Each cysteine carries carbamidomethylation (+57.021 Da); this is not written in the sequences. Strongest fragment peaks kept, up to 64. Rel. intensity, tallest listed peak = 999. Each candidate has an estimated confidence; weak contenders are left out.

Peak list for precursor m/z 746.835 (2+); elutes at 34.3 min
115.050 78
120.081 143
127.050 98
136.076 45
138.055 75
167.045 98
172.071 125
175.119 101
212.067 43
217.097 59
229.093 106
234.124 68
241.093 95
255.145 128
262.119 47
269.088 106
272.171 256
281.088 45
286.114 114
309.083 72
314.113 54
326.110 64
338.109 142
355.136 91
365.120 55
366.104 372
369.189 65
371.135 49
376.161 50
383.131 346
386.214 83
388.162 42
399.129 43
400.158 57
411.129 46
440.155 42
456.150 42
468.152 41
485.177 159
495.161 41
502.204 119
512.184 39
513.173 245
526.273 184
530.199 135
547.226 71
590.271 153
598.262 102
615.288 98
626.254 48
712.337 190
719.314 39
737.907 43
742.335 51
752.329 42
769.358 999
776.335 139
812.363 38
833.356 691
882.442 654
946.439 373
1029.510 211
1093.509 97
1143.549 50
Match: GGGNNFLGGEGM[Oxidation]NPR, probability 99%
Modified residues: oxidation on M12
Elemental formula: C60H93N21O22S
Calculated mass: 1491.6525 Da
Explained intensity: 67%
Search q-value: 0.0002
Measured neutral mass: 1491.655 Da
Residues the ladder does not order: G11-M12
Peak labels:
175.119 y1 +R
272.171 y2 +P
386.214 y3 +N
590.271 y5 +GM[Oxidation]
719.314 y6 +E
776.335 y7 +G
833.356 y8 +G
946.439 y9 +L
1093.509 y10 +F
115.050 b2 +GG
172.071 b3 +G
286.114 b4 +N
400.158 b5 +N
547.226 b6 +F
255.145 y2-NH3
369.189 y3-NH3
526.273 y5-CH4SO
712.337 y7-CH4SO
769.358 y8-CH4SO
882.442 y9-CH4SO
1029.510 y10-CH4SO
1143.549 y11-CH4SO
269.088 b4-NH3
383.131 b5-NH3
530.199 b6-NH3
229.093 int. GGN
376.161 int. NNF
120.081 F immonium

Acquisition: The origin of the sample is Synechococcus elongatus PCC 7942 = FACHB-805. Sample details: strain: PCC 7942; material: isolated thylakoid membranes; genotype: wild type; medium: BG11; treatment: growth light (40 µmol photons m-2 s-1); time: 14 days. Proteins were subjected to digestion with trypsin. Which instrument? Q Exactive.